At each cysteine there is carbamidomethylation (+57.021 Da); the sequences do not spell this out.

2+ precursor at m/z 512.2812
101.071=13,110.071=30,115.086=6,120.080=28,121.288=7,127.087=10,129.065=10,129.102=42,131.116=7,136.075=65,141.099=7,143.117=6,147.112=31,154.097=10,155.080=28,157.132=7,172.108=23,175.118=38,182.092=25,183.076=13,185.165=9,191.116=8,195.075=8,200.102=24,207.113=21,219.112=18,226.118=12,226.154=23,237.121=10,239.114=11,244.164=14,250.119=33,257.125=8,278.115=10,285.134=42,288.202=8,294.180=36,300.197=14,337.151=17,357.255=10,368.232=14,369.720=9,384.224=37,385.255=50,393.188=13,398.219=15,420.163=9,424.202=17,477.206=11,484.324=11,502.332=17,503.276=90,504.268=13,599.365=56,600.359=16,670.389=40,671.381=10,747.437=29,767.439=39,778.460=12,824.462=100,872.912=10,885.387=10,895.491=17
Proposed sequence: QAGPAS[Formyl]VPLR
Confidence: good, 85%
Mods: formylation on S6 | Chemical formula: C44H74N14O14 | Matched intensity: 46% | Protein: Protein disulfide-isomerase A3 (PDIA3, P30101) | Stretches of unproven order: A5-S6
Assignments: y8 (824.462), p-H2O++ (503.276), y3 (385.255), y6 (670.389), y7 (767.439), y1 (175.118), y7++ (384.224), internal GP (155.080), b2-H2O (182.092), b2 (200.102), a2 (172.108), b4-NH3 (337.151), y9 (895.491), y3-NH3 (368.232), a1 (101.071), b2-NH3 (183.076), internal AGP (226.118), y4 (484.324), b3-H2O (239.114), internal GP-CO (127.087), internal AG (129.065), b3 (257.125), y2 (288.202)

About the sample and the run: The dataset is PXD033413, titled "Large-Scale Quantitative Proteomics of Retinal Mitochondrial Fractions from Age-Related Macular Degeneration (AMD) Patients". This one is from Homo sapiens. Experimental condition: material: retinal pigment epithelium, organelle-enriched fraction; clinical group: no AMD (Minnesota Grading System stage 1). Digestion of the proteins employed trypsin. The experiment used Orbitrap Fusion Lumos as its mass spectrometer.